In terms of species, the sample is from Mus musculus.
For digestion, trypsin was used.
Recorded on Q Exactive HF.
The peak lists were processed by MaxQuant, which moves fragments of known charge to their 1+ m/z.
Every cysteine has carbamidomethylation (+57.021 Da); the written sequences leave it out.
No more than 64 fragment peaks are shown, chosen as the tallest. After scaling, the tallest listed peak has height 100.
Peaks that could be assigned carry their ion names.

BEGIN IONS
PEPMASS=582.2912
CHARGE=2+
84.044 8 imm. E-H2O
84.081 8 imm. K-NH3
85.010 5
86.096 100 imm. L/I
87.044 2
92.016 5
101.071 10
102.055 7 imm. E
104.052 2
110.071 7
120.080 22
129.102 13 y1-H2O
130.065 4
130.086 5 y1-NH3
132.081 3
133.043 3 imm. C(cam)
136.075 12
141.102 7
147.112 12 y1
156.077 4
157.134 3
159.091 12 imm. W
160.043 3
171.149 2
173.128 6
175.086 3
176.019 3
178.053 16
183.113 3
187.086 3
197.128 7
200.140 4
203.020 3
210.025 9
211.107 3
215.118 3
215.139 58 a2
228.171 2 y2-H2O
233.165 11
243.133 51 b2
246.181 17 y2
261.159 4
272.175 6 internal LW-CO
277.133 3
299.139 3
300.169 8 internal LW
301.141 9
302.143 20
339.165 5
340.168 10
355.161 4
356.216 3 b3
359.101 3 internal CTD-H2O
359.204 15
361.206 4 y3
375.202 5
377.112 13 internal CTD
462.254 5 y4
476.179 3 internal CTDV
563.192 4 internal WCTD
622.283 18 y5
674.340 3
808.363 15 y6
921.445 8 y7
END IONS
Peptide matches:
1) LELWCTDVK, 0.99
Mods: only the fixed ones
Formula: C52H82N12O16S
Error: -1.2 ppm
Bonds covered: 7 of 8
Protein match: 26S proteasome non-ATPase regulatory subunit 13 (Psmd13, Q9WVJ2)
Protein positions: 353-361
Species: Mus musculus